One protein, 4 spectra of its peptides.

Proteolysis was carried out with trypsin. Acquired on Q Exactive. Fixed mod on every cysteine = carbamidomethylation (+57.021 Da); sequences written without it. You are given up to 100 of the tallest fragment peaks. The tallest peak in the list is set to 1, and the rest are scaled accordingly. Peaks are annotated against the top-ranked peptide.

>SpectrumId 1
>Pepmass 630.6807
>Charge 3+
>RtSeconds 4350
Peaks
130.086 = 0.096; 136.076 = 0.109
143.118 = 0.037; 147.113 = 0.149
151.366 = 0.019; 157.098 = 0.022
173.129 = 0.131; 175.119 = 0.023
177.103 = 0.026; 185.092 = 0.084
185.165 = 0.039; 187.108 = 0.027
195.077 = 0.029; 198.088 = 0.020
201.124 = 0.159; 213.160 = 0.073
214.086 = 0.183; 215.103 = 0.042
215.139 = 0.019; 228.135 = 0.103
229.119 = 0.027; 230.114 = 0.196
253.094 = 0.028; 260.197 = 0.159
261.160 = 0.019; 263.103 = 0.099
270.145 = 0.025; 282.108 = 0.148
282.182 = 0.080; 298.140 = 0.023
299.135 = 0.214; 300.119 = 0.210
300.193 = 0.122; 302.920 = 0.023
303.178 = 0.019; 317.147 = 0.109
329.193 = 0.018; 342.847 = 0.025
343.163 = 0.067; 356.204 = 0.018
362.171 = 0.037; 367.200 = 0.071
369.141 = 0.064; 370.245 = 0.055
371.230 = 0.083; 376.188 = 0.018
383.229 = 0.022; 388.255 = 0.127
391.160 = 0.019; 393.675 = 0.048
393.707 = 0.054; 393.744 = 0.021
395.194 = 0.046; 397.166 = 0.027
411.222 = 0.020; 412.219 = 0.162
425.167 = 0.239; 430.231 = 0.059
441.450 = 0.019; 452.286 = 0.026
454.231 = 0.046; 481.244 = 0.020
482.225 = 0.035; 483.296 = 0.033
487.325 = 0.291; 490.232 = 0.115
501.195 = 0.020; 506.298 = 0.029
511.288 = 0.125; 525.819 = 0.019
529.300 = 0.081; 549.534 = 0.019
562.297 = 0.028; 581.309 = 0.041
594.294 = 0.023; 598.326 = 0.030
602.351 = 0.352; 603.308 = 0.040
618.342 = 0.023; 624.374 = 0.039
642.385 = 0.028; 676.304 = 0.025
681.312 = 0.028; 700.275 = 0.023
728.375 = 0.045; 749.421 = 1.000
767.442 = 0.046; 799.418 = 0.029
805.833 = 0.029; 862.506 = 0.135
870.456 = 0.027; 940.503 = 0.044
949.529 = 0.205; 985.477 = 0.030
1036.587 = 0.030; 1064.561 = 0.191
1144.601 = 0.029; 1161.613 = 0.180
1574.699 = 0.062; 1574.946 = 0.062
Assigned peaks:
| m/z | ion |
|---|---|
| 130.086 | y1-NH3 |
| 147.113 | y1 |
| 157.098 | SP-CO internal |
| 173.129 | SI-CO internal |
| 185.092 | SP internal |
| 185.165 | IV-CO internal |
| 187.108 | DV-CO internal |
| 201.124 | SI internal |
| 213.160 | IV internal |
| 215.103 | DV internal |
| 228.135 | VQ internal |
| 230.114 | b2 |
| 260.197 | y2 |
| 261.160 | IF internal |
| 263.103 | FD internal |
| 282.182 | SIV-H2O internal |
| 299.135 | b3-H2O |
| 300.119 | b3-NH3 |
| 300.193 | SIV internal |
| 317.147 | b3 |
| 343.163 | DVQ internal |
| 362.171 | FDV internal |
| 370.245 | y3-H2O |
| 371.230 | y3-NH3 |
| 376.188 | IFD internal |
| 388.255 | y3 |
| 412.219 | b4-H2O |
| 430.231 | b4 |
| 487.325 | y4 |
| 490.232 | FDVQ internal |
| 511.288 | b5-H2O |
| 529.300 | b5 |
| 581.309 | y10++ |
| 602.351 | y5 |
| 624.374 | b6-H2O |
| 642.385 | b6 |
| 749.421 | y6 |
| 862.506 | y7 |
| 949.529 | y8 |
| 1064.561 | y9 |
| 1144.601 | y10-NH3 |
| 1161.613 | y10 |
Match: TQSIVISPDSIFDVQIK - near certain, 99%

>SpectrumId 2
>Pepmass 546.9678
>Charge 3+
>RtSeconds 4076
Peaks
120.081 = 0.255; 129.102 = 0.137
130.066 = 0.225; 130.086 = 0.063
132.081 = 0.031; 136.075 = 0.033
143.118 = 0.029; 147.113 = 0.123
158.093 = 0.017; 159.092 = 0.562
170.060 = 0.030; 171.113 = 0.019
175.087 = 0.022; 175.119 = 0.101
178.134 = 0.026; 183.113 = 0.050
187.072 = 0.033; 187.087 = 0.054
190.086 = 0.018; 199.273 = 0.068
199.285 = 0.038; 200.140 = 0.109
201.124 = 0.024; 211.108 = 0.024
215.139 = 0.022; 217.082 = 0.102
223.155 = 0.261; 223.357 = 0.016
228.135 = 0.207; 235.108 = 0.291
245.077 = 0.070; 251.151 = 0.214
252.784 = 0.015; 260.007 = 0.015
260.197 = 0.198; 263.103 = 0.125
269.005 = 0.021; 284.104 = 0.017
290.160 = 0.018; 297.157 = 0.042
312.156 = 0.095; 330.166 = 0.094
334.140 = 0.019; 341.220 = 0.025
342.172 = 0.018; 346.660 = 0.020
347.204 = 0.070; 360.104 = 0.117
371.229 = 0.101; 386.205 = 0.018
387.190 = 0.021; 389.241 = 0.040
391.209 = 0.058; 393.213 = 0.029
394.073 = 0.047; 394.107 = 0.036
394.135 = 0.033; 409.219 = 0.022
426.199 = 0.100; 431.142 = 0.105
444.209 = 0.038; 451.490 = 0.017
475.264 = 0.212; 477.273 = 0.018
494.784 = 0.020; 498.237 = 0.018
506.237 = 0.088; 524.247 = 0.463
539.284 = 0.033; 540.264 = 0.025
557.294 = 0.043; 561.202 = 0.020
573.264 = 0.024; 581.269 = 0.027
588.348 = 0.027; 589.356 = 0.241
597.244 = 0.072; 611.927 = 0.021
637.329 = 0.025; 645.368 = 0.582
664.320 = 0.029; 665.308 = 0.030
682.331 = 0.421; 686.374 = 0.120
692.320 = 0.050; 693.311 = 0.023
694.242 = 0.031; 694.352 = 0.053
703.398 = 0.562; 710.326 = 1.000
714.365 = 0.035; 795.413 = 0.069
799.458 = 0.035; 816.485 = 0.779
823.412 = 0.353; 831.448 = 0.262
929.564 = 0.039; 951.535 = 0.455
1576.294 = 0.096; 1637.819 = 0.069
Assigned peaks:
| m/z | ion |
|---|---|
| 129.102 | y1-H2O |
| 130.086 | y1-NH3 |
| 143.118 | IG-CO internal |
| 147.113 | y1 |
| 159.092 | imm(W) |
| 171.113 | IG internal |
| 183.113 | LS-H2O internal |
| 200.140 | LN-CO internal |
| 201.124 | LS internal |
| 217.082 | TD internal |
| 223.155 | a2 |
| 228.135 | LN internal |
| 251.151 | b2 |
| 260.197 | y2 |
| 290.160 | b3-H2O |
| 312.156 | LSE-H2O internal |
| 330.166 | LSE internal |
| 341.220 | ILN internal |
| 346.660 | b6-H2O++ |
| 371.229 | y3-H2O |
| 387.190 | IGTD internal |
| 389.241 | y3 |
| 391.209 | b4-H2O |
| 409.219 | b4 |
| 444.209 | NLSE internal |
| 506.237 | b5-H2O |
| 524.247 | b5 |
| 589.356 | y5 |
| 682.331 | a6 |
| 686.374 | y6-NH3 |
| 692.320 | b6-H2O |
| 703.398 | y6 |
| 710.326 | b6 |
| 795.413 | a7 |
| 799.458 | y7-NH3 |
| 816.485 | y7 |
| 823.412 | b7 |
| 929.564 | y8 |
Match: HIGTDWILNLSELK - near certain, 99%
Further peaks fit a co-eluting peptide: DFADEDIWGIQTAR, 3+, precursor 546.26. Ions: y1 175.119, b2 263.103, b3 334.140, y3 347.204, y4 475.264, y5 588.348, y6 645.368, y7 831.448

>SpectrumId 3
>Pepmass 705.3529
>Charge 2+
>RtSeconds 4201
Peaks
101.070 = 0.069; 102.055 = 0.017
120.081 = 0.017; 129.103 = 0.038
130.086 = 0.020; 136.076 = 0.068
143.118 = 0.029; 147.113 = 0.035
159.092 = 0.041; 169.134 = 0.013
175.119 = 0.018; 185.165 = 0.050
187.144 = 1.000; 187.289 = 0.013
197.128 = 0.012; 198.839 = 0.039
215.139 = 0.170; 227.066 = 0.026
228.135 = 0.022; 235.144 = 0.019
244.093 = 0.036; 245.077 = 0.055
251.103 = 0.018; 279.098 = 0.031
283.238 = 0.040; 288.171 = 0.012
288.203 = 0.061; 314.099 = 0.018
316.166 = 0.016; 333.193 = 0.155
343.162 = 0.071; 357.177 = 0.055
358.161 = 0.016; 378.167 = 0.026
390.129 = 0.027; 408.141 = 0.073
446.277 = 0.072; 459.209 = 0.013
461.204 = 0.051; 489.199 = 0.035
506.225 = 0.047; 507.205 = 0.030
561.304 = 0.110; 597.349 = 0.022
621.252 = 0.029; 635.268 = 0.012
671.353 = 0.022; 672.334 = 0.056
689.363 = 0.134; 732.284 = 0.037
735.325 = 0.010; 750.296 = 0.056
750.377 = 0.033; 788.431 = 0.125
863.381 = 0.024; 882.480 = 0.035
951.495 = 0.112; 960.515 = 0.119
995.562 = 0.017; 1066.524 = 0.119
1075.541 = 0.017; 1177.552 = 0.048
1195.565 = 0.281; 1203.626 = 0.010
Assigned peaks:
| m/z | ion |
|---|---|
| 101.070 | imm(Q) |
| 102.055 | imm(E) |
| 129.103 | y1-H2O |
| 130.086 | y1-NH3 |
| 136.076 | imm(Y) |
| 147.113 | y1 |
| 159.092 | imm(W) |
| 187.144 | a2 |
| 197.128 | b2-H2O |
| 215.139 | b2 |
| 227.066 | ED-H2O internal |
| 228.135 | VQ internal |
| 244.093 | QD internal |
| 245.077 | ED internal |
| 251.103 | DY-CO internal |
| 279.098 | DY internal |
| 316.166 | y2-NH3 |
| 333.193 | y2 |
| 343.162 | VQD internal |
| 357.177 | QDI internal |
| 358.161 | IED internal |
| 378.167 | DYV internal |
| 390.129 | EDY-H2O internal |
| 408.141 | EDY internal |
| 446.277 | y3 |
| 459.209 | b4 |
| 506.225 | DYVQ internal |
| 561.304 | y4 |
| 671.353 | y5-H2O |
| 672.334 | y5-NH3 |
| 689.363 | y5 |
| 788.431 | y6 |
| 951.495 | y7 |
| 1066.524 | y8 |
| 1177.552 | y9-H2O |
| 1195.565 | y9 |
Match: TIEDYVQDIWK - near certain, 99%

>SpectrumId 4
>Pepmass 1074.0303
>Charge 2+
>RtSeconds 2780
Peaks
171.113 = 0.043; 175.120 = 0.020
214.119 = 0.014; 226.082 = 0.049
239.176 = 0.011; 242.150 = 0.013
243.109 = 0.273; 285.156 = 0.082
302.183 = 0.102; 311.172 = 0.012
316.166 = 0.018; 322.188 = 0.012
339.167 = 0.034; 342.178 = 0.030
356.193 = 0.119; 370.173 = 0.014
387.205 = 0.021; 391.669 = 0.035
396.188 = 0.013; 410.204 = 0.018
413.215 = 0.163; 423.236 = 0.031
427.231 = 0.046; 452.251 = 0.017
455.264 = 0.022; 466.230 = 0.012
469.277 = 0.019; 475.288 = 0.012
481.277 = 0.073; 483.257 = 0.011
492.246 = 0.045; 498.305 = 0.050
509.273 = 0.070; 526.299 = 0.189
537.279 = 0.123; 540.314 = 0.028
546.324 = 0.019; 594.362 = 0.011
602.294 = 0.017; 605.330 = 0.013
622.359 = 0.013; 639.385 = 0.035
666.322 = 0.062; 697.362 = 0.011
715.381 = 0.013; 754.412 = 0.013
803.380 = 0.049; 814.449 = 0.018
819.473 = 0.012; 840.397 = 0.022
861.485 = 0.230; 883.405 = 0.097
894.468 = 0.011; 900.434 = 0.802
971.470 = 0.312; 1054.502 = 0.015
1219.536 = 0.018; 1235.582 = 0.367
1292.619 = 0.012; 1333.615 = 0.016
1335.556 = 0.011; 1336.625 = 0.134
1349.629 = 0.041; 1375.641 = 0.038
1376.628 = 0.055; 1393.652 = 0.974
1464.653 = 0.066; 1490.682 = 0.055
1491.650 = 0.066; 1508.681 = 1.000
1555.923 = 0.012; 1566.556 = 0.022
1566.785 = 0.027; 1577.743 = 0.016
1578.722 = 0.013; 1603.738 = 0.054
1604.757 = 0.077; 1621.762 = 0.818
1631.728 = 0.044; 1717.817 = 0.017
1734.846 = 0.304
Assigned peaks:
| m/z | ion |
|---|---|
| 171.113 | b2 |
| 175.120 | y1 |
| 214.119 | VN internal |
| 242.150 | QL internal |
| 243.109 | NQ internal |
| 285.156 | b3 |
| 322.188 | y2 |
| 342.178 | VNQ internal |
| 356.193 | NQL internal |
| 396.188 | b4-NH3 |
| 413.215 | b4 |
| 423.236 | y3 |
| 455.264 | VNQL internal |
| 469.277 | NQLI internal |
| 498.305 | a5 |
| 509.273 | b5-NH3 |
| 526.299 | b5 |
| 537.279 | y4 |
| 622.359 | b6-NH3 |
| 639.385 | b6 |
| 666.322 | y5 |
| 754.412 | b7 |
| 803.380 | y6 |
| 883.405 | y7-NH3 |
| 894.468 | b9-H2O |
| 900.434 | y7 |
| 971.470 | y8 |
| 1054.502 | y9-H2O |
| 1235.582 | y10 |
| 1336.625 | y11 |
| 1375.641 | y12-H2O |
| 1376.628 | y12-NH3 |
| 1393.652 | y12 |
| 1490.682 | y13-H2O |
| 1491.650 | y13-NH3 |
| 1508.681 | y13 |
| 1621.762 | y14 |
| 1717.817 | y15-NH3 |
| 1734.846 | y15 |
Match: AVNQLIDGTYTAPHENTFR - near certain, 99%

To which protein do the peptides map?
Alpha-1,4 glucan phosphorylase (glgP, A0A0B7H314, Treponema phagedenis).

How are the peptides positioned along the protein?
HIGTDWILNLSELK (483-496), TQSIVISPDSIFDVQIK (529-545), AVNQLIDGTYTAPHENTFR (719-737), TIEDYVQDIWK (800-810).

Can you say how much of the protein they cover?
7% coverage, from 61 of 817 residues.